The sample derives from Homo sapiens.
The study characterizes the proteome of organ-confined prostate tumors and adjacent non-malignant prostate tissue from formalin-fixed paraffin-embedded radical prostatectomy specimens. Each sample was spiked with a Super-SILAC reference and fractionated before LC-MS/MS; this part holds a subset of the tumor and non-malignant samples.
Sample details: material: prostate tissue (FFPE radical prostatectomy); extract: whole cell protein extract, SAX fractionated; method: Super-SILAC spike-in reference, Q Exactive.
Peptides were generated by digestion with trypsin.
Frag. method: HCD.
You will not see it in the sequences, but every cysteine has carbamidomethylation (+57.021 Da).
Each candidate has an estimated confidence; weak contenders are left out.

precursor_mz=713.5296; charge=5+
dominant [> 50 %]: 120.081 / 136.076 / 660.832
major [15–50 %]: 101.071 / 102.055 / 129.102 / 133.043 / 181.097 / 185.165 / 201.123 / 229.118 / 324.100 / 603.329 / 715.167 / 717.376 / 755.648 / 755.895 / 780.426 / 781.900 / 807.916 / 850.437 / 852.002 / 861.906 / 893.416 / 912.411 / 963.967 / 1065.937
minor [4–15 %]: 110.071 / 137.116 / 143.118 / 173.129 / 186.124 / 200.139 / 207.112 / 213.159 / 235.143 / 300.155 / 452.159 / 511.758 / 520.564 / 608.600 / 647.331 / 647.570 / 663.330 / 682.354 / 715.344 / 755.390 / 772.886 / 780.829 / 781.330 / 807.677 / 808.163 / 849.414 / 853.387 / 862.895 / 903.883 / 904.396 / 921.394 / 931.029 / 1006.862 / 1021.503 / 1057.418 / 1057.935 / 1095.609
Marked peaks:
y(8)	893.416
y(9)	1021.503
y(11)++	603.329
y(12)++	660.832
y(13)++	717.376
y(14)++	781.900
y(15)++	861.906
b(14)++	921.394
b(16)++	1065.937
y(14)-H2O++	772.886
y(15)-NH3++	853.387
b(12)-NH3++	780.829
b(14)-H2O++	912.411
b(16)-NH3++	1057.418
a(1)	101.071
internal IDA	300.155
imm(E)	102.055
imm(H)	110.071
imm(C(cam))	133.043
imm(Y)	136.076
b(12)-NH3++ M+1	781.330
Assignment: QEM(+15.99)MEYRHQIQSYTCEIDALKGTNDSLMR
How sure: 0.45
Alternatives: QEMM(+15.99)EYRHQIQSYTCEIDALKGTNDSLMR (confidence 0.45)
Too few site-determining ions to place the modification firmly.
Protein match: Desmin (DES, P17661); Location: 319-347; Taxon: Homo sapiens